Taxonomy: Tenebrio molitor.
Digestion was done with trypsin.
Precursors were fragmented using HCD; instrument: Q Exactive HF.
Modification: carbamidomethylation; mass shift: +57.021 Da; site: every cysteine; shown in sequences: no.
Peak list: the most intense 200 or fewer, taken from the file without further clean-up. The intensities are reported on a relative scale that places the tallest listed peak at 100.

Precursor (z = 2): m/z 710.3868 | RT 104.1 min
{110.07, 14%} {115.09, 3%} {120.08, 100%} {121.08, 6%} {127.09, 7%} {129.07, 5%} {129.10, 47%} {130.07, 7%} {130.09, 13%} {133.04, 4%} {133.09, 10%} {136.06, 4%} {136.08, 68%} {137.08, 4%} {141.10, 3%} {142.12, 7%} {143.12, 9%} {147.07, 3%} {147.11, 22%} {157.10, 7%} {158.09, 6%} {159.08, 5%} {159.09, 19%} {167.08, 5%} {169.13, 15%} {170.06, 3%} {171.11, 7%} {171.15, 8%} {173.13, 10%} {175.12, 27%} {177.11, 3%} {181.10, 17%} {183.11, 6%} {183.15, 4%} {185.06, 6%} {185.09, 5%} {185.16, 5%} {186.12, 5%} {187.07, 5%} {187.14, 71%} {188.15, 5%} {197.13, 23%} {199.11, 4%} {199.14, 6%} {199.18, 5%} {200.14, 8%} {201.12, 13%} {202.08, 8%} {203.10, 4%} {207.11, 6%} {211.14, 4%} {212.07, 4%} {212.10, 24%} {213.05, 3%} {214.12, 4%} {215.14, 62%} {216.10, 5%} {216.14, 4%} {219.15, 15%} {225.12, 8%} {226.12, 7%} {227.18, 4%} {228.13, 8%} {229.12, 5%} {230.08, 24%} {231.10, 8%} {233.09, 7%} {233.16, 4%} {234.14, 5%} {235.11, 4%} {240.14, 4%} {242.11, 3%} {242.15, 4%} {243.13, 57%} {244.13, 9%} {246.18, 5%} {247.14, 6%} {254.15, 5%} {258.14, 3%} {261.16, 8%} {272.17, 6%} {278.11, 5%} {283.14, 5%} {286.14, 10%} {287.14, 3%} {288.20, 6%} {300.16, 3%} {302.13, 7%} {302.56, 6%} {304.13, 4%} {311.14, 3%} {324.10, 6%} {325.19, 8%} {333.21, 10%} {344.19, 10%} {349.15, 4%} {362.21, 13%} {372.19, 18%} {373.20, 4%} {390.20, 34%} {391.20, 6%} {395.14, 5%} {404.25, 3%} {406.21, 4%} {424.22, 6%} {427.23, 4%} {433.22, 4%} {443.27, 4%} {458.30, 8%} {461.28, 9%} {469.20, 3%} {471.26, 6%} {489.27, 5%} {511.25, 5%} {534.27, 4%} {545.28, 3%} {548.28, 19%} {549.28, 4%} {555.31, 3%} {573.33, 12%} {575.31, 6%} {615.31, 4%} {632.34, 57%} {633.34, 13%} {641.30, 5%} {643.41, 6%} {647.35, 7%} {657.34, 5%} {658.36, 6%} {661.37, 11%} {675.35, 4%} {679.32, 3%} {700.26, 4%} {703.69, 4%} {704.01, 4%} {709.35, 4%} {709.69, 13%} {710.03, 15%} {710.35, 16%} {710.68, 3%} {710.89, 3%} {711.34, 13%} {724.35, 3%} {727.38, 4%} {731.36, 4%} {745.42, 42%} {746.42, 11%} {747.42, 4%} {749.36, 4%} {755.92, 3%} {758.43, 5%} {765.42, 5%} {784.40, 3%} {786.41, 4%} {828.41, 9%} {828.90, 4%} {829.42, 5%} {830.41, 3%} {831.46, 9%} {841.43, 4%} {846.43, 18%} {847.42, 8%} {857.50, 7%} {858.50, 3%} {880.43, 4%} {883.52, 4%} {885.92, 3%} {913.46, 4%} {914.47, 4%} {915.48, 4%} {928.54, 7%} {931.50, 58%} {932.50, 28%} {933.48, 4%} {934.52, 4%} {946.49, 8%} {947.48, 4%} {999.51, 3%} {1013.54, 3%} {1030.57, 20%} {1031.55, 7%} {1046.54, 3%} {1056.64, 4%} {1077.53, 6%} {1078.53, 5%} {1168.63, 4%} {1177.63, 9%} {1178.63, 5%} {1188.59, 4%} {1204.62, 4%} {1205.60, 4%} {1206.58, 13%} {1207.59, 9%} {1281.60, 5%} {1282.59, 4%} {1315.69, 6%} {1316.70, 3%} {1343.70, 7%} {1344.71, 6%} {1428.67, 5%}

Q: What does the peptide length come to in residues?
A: 13 amino acid residues.

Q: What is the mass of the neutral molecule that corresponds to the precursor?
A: Applying (m/z − 1.00728) × 2 yields 1418.759 Da.

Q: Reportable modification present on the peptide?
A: Nope.

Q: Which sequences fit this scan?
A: ELFVWIGNGASVK (confidence 99%)

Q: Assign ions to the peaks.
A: 147.11 y1, 246.18 y2, 333.21 y3, 404.25 y4, 461.28 y5, 575.31 y6, 632.34 y7, 745.42 y8, 931.50 y9, 1030.57 y10, 1177.63 y11, 243.13 b2, 390.20 b3, 489.27 b4, 675.35 b5, 129.10 y1-H2O, 130.09 y1-NH3, 615.31 y7-NH3, 914.47 y9-NH3, 1013.54 y10-NH3, 225.12 b2-H2O, 372.19 b3-H2O, 471.26 b4-H2O, 657.34 b5-H2O, 215.14 a2, 362.21 a3, 647.35 a5, 129.07 GA internal, 143.12 IG-CO internal, 159.08 AS internal, 171.11 IG internal, 216.10 GAS internal, 219.15 FV-CO internal, 233.16 LF-CO internal, 240.14 ASV-H2O internal, 247.14 FV internal, 258.14 ASV internal, 261.16 LF internal, 433.22 FVW internal, 120.08 Imm-F, 159.09 Imm-W, 121.08 Imm-F M+1, 216.14 a2 M+1, 244.13 b2 M+1, 391.20 b3 M+1, 633.34 y7 M+1, 746.42 y8 M+1, 915.48 y9-NH3 M+1, 932.50 y9 M+1, 1178.63 y11 M+1

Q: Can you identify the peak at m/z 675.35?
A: At m/z 675.35 the ion is b5, which denotes the first 5 residues (ELFVW), charge 1+.

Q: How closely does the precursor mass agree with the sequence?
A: The expected m/z is 710.3852, making the error +2.3 ppm.

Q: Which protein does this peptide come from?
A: Uncharacterized protein (GEV33_005879, A0A8J6HLK9), residues 410 to 422.

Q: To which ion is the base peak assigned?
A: The ion at m/z 120.08 is Imm-F, corresponding to the immonium ion of phenylalanine.